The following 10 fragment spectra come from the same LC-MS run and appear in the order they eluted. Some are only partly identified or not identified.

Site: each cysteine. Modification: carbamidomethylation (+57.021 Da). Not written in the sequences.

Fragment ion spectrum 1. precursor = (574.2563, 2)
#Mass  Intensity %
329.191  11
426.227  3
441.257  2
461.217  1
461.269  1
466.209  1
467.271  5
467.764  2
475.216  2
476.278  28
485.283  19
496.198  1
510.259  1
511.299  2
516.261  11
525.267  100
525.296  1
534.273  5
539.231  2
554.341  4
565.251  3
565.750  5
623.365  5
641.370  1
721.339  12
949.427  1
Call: KRS(+79.97)SLS(+79.97)PGR [low]; KRSS(+79.97)LS(+79.97)PGR [low]
These differ only in where the modification sits.
Fragment annotation for the first candidate: y3+ = 329.191, b4-H3PO4+ = 441.257, y8-H3PO4++ = 461.217, y4+ = 496.198, y5-H3PO4+ = 511.299, parent-H3PO4++ = 525.267, b4+ = 539.231, b5-H3PO4+ = 554.341, parent-H2O++ = 565.251, parent-NH3++ = 565.750, b6-H3PO4+ = 721.339

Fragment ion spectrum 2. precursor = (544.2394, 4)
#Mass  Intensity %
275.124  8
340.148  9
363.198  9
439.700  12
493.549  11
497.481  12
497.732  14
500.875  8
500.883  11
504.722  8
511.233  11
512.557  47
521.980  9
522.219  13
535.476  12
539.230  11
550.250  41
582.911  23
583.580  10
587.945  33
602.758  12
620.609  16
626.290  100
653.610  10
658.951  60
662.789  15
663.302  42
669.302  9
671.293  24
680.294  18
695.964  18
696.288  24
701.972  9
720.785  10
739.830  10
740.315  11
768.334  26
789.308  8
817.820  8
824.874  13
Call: AQDIIGHHQS(+79.97)EDRETSDR [medium]; AQDIIGHHQSEDRETS(+79.97)DR [very low]; AQDIIGHHQSEDRET(+79.97)SDR [very low]
These differ only in where the modification sits.
Fragment annotation for the first candidate: y7++ = 439.700, y14+++ = 582.911, y10-H3PO4++ = 602.758, y15+++ = 620.609, y16+++ = 658.951, y11-H3PO4++ = 671.293, y12-H3PO4++ = 739.830, y13-H3PO4++ = 768.334, y14-H3PO4++ = 824.874

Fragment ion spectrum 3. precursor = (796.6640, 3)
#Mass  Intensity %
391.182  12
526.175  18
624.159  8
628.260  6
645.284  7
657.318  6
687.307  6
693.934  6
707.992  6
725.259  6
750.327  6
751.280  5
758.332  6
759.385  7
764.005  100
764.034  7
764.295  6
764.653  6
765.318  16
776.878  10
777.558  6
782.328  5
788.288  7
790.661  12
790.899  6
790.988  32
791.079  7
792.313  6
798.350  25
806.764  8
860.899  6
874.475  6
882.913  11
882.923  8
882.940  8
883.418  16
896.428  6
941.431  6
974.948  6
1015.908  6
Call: (-17.03)-QTES(+79.97)DPDADRTTLNHADHSSK [low]; (-17.03)-QT(+79.97)ESDPDADRTTLNHADHSSK [very low]
These differ only in where the modification sits.
Fragment annotation for the first candidate: y7++ = 391.182, b5-H3PO4+ = 526.175, b5+ = 624.159, parent-H3PO4+++ = 764.005, y14++ = 776.878, parent-H2O+++ = 790.661, parent-NH3+++ = 790.988, y16++ = 882.913, y16++ 13C = 883.418, y18-H3PO4++ = 974.948

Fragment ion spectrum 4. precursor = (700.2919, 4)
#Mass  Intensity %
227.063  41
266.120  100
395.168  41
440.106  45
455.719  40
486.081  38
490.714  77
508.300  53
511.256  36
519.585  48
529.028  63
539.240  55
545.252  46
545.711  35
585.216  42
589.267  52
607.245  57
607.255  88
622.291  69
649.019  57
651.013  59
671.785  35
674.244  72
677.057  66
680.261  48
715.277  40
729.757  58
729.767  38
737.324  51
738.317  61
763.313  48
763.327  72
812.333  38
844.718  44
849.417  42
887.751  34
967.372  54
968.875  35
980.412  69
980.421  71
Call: HQEVQDQDPVFQGSDSSGY(+79.97)QSDHK [medium]; HQEVQDQDPVFQGSDSSGYQS(+79.97)DHK [very low]; HQEVQDQDPVFQGSDS(+79.97)SGYQSDHK [very low]
These differ only in where the modification sits.
Fragment annotation for the first candidate: b2+ = 266.120, b3+ = 395.168, b8++ = 490.714, b9++ = 539.240, b5+ = 622.291, y12++ = 674.244, y13-NH3++ = 729.767, b6+ = 737.324, y17++ = 967.372, b8+ = 980.412

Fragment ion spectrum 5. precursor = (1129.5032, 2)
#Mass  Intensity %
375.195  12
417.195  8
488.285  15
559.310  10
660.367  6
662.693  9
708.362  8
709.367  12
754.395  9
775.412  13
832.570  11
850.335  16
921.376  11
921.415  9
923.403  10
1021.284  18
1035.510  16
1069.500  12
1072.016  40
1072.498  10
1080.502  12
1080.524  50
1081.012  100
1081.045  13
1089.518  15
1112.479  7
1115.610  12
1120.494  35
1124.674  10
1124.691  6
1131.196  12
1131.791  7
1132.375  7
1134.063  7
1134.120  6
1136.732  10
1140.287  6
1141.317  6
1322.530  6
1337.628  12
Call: DTTVISHS(+79.97)PNTSYDTALEAR [medium]; DTTVIS(+79.97)HSPNTSYDTALEAR [very low]
These differ only in where the modification sits.
Fragment annotation for the first candidate: y3+ = 375.195, b4+ = 417.195, y4+ = 488.285, y5+ = 559.310, y6+ = 660.367, b15++ = 850.335, b8+ = 921.376, y16++ = 921.415, parent-H3PO4++ = 1080.524, parent-H2O++ = 1120.494, y12+ = 1337.628

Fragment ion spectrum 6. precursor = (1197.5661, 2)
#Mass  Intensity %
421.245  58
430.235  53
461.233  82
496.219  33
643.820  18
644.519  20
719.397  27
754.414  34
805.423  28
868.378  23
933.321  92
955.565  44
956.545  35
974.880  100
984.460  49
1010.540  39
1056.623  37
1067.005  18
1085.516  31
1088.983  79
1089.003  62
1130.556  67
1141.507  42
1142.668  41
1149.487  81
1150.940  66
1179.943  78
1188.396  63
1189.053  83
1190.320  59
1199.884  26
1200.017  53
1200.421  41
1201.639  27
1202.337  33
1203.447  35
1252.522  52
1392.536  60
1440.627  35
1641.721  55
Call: LGSTAPQVLSTSS(+79.97)PAQQAENEAK [medium]; LGSTAPQVLSTS(+79.97)SPAQQAENEAK [very low]
These differ only in where the modification sits.
Fragment annotation for the first candidate: b5+ = 430.235, y4+ = 461.233, b8+ = 754.414, y10+ = 1085.516, parent-NH3++ = 1189.053, y11+ = 1252.522, y13+ = 1440.627

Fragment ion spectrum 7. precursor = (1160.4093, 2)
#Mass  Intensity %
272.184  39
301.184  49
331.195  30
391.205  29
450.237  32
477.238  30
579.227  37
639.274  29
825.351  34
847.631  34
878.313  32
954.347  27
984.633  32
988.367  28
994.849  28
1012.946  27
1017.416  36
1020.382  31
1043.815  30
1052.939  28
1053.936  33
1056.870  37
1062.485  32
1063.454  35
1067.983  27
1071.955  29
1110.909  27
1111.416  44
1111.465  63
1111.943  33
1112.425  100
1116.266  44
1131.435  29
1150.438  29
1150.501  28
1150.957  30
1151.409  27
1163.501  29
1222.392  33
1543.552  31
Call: GMGDTYSEVS(+79.97)ENSES(+79.97)WEPR [very low]; GMGDTYS(+79.97)EVSENSES(+79.97)WEPR [very low]; GMGDTYSEVS(+79.97)ENS(+79.97)ESWEPR [very low]
These differ only in where the modification sits.
Fragment annotation for the first candidate: parent-H3PO4++ = 1111.416, parent-H2O++ = 1151.409

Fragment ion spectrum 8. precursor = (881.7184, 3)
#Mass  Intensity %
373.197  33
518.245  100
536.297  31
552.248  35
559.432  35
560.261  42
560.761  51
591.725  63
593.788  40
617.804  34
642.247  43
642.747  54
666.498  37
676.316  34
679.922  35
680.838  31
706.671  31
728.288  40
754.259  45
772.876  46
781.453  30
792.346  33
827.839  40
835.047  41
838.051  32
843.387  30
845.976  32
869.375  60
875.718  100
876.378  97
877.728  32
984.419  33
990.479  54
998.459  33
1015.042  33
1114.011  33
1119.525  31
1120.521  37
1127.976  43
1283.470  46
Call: TSSLESASNIELQTTNTS(+79.97)YEEMK [medium]; TSSLESASNIELQTTNT(+79.97)SYEEMK [very low]
These differ only in where the modification sits.
Fragment annotation for the first candidate: b5+ = 518.245, y9++ = 591.725, y10++ = 642.247, y10++ 13C = 642.747, b7+ = 676.316, y7-H3PO4+ = 869.375, parent-H2O+++ = 875.718, y16++ = 984.419, b10+ = 990.479, b11+ = 1119.525, b11+ 13C = 1120.521, y19++ = 1127.976

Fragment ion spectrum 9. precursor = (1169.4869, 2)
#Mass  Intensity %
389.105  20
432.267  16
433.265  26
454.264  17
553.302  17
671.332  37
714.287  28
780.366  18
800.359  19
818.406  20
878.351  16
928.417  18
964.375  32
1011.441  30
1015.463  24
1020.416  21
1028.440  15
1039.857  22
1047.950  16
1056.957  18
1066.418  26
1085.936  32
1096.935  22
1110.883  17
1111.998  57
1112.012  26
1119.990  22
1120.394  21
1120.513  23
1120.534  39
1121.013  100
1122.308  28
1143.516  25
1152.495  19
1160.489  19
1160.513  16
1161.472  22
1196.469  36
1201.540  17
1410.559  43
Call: VAELEEEQSQGSSSYS(+79.97)DWVK [medium]; VAELEEEQSQGSSS(+79.97)YSDWVK [very low]; VAELEEEQSQGSSSY(+79.97)SDWVK [very low]
These differ only in where the modification sits.
Fragment annotation for the first candidate: y3+ = 432.267, b6+ = 671.332, y5+ = 714.287, b7+ = 800.359, b8+ = 928.417, y7+ = 964.375, b9+ = 1015.463, parent-H3PO4++ = 1120.513, b10+ = 1143.516, parent-H2O++ = 1160.489, y12+ = 1410.559

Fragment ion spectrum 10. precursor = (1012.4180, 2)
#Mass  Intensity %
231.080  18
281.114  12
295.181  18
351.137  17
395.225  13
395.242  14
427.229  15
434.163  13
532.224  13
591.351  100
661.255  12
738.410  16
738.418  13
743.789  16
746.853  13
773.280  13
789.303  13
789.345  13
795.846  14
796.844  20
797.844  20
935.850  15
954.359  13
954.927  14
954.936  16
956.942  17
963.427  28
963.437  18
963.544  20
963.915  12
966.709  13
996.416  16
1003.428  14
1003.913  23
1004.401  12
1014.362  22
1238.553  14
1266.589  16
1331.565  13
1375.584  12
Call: GFDNPEENS(+79.97)SEFPVTFK [low]; GFDNPEENSS(+79.97)EFPVTFK [very low]
These differ only in where the modification sits.
Fragment annotation for the first candidate: y3+ = 395.225, b4+ = 434.163, y5+ = 591.351, y6+ = 738.418, y13-H3PO4++ = 746.853, b7+ = 789.303, y13++ = 795.846, parent-H3PO4++ = 963.427, parent-H2O++ = 1003.428, parent-NH3++ = 1003.913, y11-H3PO4+ = 1266.589

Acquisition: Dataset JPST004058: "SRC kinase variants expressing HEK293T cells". Derived from Homo sapiens. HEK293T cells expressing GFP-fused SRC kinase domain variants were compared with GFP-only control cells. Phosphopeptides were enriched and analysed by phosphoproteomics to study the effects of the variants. Recorded for this sample: strain: HEK293T; material: cell lysate; extract: TiO2 phosphopeptide enrichment; genotype: GFP only (control). Digestion enzyme: trypsin.